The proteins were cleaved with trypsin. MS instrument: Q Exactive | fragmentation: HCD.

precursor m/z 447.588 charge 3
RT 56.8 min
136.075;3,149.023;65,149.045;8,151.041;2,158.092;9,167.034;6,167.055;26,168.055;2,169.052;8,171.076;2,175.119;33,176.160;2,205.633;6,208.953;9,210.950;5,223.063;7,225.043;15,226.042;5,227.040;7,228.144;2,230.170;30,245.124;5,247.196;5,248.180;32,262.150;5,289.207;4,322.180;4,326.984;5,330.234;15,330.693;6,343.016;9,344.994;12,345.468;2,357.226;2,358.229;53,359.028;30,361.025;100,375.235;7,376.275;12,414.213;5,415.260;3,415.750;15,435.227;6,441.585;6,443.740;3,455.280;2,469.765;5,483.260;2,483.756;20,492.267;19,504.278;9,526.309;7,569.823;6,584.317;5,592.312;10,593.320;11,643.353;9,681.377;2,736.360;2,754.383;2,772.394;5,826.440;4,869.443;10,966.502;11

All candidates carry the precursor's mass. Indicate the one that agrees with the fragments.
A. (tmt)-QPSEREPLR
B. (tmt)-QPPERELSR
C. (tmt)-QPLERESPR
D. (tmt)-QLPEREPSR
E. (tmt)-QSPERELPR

(B)
Matches (b and y ions) = 5 for A, 10 for B, 5 for C, 4 for D and 3 for E.

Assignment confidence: 99%
Assigned peaks: 158.092: y1-NH3 | 175.119: y1 | 230.170: intact tag | 245.124: y2-NH3 | 262.150: y2 | 322.180: y5-NH3²⁺ | 330.234: a1 | 330.693: y5²⁺ | 357.226: y3-H2O | 358.229: b1 | 375.235: y3 | 435.227: y7-NH3²⁺ | 441.585: precursor-H2O³⁺ | 443.740: y7²⁺ | 455.280: b2 | 483.260: y8-H2O²⁺ | 492.267: y8²⁺ | 504.278: y4 | 643.353: y5-NH3 | 681.377: b4 | 772.394: y6-NH3 | 869.443: y7-NH3